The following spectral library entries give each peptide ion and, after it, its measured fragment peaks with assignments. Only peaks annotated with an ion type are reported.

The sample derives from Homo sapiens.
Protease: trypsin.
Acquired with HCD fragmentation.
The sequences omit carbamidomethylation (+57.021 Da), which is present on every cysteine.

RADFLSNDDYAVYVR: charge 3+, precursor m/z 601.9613
(120.081 0.17) <Imm-F>;
(136.076 1.00) <Imm-Y>;
(143.118 0.37) <int(AV-CO)>;
(159.077 0.03) <int(AD-CO)>;
(171.114 0.07) <int(AV)>;
(173.129 0.03) <int(LS-CO)>;
(175.120 0.24) <y1>;
(187.072 0.14) <int(AD)>;
(201.124 0.04) <int(LS)>;
(202.083 0.08) <int(SN)>;
(230.078 0.03) <int(ND)>;
(257.161 0.03) <y2-NH3>;
(263.139 0.04) <int(VY)>;
(274.188 0.11) <y2>;
(317.110 0.04) <int(SND)>;
(343.173 0.20) <b3>;
(420.224 0.06) <y3-NH3>;
(437.252 0.40) <y3>;
(490.243 0.33) <b4>;
(536.321 0.51) <y4>;
(607.359 0.59) <y5>;
(672.344 0.07) <b6-H2O>;
(690.361 0.11) <b6>;
(770.424 0.23) <y6>;
(804.410 0.04) <b7>;
(885.454 0.10) <y7>;
(1017.436 0.11) <b9-NH3>;
(1034.458 0.40) <b9>;
(1114.532 0.03) <y9>
ID confidence: 99%

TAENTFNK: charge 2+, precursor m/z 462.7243
(102.055 0.08) <Imm-E>;
(120.081 0.11) <Imm-F>;
(129.102 0.23) <y1-H2O>;
(130.086 0.05) <y1-NH3>;
(145.097 1.00) <a2>;
(147.113 0.11) <y1>;
(155.081 0.05) <b2-H2O>;
(173.092 0.40) <b2>;
(201.087 0.05) <int(AE)>;
(216.097 0.05) <int(NT)>;
(226.082 0.04) <int(EN-H2O)>;
(244.093 0.06) <int(EN)>;
(244.129 0.07) <y2-NH3>;
(261.155 0.27) <y2>;
(327.129 0.16) <int(ENT-H2O)>;
(345.137 0.06) <int(ENT)>;
(408.224 0.15) <y3>;
(509.272 0.11) <y4>;
(606.286 0.04) <y5-NH3>;
(623.314 0.20) <y5>;
(734.347 0.13) <y6-H2O>;
(735.333 0.06) <y6-NH3>;
(752.355 0.38) <y6>;
(823.393 0.12) <y7>
ID confidence: 99%